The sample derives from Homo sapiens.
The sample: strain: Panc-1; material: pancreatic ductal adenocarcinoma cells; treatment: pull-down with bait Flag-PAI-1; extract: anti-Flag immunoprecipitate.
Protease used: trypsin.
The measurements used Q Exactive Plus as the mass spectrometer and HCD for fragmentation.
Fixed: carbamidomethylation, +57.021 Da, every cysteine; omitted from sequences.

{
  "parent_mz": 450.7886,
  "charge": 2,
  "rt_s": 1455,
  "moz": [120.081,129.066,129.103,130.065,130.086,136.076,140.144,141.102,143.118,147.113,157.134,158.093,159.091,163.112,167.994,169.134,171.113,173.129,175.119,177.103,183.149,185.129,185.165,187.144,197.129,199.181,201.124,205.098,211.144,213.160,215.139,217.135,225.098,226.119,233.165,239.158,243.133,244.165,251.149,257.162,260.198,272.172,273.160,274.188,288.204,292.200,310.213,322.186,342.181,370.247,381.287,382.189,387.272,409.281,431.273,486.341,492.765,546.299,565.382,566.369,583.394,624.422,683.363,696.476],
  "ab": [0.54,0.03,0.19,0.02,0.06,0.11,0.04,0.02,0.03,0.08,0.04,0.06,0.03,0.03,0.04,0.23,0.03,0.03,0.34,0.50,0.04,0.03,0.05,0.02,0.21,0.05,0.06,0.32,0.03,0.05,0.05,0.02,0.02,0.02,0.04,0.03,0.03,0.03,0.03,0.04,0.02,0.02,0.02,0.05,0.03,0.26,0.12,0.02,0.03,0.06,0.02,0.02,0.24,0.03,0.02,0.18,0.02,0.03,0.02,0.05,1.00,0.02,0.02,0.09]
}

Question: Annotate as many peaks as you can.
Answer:
175.119,y1+ +R
274.188,y2+ +V
387.272,y3+ +L
486.341,y4+ +V
583.394,y5+ +P
292.200,y5++
696.476,y6+ +L
205.098,b2+ +GF
158.093,y1-NH3+
257.162,y2-NH3+
370.247,y3-NH3+
566.369,y5-NH3+
177.103,a2+
169.134,int(PV-CO)
183.149,int(LP-CO)
185.165,int(VL-CO)
197.129,int(PV)
211.144,int(LP)
213.160,int(VL)
310.213,int(LPV)
409.281,int(PVLV)
120.081,imm(F)

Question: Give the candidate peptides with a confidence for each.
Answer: GFLPVLVR - firm, 99%